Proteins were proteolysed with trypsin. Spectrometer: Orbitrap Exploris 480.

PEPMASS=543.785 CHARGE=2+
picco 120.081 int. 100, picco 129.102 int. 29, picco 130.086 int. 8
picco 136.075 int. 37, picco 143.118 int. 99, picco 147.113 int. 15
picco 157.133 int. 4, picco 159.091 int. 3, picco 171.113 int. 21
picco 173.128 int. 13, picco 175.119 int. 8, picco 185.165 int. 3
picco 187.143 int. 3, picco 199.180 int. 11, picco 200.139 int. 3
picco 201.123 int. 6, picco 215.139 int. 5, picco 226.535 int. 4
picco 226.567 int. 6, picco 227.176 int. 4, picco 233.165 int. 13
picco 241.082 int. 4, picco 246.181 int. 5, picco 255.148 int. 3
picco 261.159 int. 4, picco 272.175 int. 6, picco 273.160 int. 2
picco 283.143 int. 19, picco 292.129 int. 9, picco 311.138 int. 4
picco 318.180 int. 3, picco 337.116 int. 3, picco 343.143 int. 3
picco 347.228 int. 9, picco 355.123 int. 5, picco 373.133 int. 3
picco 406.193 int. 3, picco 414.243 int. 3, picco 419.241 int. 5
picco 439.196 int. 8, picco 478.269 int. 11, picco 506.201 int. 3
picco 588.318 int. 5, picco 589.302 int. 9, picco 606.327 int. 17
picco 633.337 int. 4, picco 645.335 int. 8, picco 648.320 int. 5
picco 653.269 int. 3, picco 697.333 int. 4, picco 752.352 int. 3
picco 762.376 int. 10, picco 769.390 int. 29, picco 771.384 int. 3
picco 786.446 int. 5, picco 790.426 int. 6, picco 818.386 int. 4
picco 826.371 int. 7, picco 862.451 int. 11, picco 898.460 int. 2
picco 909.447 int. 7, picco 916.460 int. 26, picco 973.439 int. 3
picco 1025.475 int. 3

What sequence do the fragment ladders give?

The precursor, m/z 543.785 with charge state 2+, has neutral mass 1085.555 Da.

y series, read from the C-terminus, starting from water plus a proton (19.018):
y1 147.113: +128.095 = K
y2 246.181: +99.068 = V
y3 347.228: +101.047 = T
y4 478.269: +131.041 = M
y5 606.327: +128.058 = Q
y6 769.390: +163.063 = Y
y7 916.460: +147.070 = F
Delta (MH+ - last y): 170.10 = perhaps A + V, or G + L/I (order unknown)

b ladder from the N-terminus, baseline proton = 1.007:
b2 171.113: +170.106 = perhaps A + V, or G + L/I (order unknown)
b3 318.180: +147.067 = F

Putting the steps together: <170.106>FYQMTVK. This is not a full sequence.

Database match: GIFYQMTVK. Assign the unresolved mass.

- GI: calculated 170.106, observed 170.106
The peptide's calculated mass is 1085.558 Da.

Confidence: secure
Matched peaks: {"120.081": "imm. F", "143.118": "a_2", "136.075": "imm. Y", "769.390": "y_6", "129.102": "y_1-H2O", "916.460": "y_7", "171.113": "b_2", "283.143": "int(FY-CO)", "606.327": "y_5", "147.113": "y_1", "233.165": "int(IF-CO)", "173.128": "int(TV-CO)", "478.269": "y_4", "292.129": "int(YQ)", "589.302": "y_5-NH3", "347.228": "y_3", "439.196": "int(FYQ)", "130.086": "y_1-NH3", "201.123": "int(TV)", "246.181": "y_2", "588.318": "y_5-H2O", "311.138": "int(FY)", "261.159": "int(IF)", "318.180": "b_3"}